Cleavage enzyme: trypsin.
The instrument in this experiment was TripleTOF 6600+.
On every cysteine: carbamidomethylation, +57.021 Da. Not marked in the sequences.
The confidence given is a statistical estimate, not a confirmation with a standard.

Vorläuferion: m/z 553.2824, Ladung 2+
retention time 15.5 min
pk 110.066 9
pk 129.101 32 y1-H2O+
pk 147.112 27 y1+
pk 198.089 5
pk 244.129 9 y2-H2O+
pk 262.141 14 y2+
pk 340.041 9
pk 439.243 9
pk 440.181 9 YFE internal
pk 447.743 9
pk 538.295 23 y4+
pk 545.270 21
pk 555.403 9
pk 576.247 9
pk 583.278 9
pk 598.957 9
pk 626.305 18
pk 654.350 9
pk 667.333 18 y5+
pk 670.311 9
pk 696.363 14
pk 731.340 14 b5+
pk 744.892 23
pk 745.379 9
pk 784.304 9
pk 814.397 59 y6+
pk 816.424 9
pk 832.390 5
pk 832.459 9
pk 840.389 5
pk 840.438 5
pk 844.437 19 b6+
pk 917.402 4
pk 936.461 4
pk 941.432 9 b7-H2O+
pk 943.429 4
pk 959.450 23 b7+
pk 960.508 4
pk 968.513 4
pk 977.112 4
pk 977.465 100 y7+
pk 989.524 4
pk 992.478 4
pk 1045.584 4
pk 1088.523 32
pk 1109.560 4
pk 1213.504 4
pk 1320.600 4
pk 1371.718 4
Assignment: KYFEYLDK (99%)
Mods: none
Formula: C54H76N10O15
Theoretical neutral mass: 1104.5492 Da
Error: +1.0 ppm
Cleavages seen: 7 of 7
Observed mass: 1104.550 Da